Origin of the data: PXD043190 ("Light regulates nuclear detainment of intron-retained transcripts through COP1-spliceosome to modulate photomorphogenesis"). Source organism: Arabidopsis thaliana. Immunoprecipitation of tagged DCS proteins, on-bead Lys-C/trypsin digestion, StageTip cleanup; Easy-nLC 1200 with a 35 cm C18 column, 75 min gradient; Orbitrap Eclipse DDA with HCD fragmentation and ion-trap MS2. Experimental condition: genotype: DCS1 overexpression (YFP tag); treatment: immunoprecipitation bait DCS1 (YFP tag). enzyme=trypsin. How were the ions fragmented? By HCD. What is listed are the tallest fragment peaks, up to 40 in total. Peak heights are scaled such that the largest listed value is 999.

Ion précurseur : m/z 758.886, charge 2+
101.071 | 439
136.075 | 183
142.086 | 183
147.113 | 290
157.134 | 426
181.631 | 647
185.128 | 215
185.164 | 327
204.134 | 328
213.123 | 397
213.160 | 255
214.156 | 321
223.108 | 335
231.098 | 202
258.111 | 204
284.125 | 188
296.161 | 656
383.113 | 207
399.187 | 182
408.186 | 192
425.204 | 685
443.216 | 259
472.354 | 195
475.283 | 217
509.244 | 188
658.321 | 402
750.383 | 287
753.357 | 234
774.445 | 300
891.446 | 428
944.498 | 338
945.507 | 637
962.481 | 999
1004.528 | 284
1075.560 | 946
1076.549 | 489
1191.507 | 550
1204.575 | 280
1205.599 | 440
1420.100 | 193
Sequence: ALQEMGNGEDLLVK, fairly confident
Calculated monoisotopic mass: 1515.7603 Da | Bonds covered: 6 of 13
Fragment annotation: Q immonium = 101.071; y1+ = 147.113; a2+ = 157.134; b2+ = 185.128; b3-NH3+ = 296.161; b4-NH3+ = 425.204; y4+ = 472.354; y12-NH3++ = 658.321; prec-NH3++ = 750.383; y9+ = 944.498; y10+ = 1075.560; y11+ = 1204.575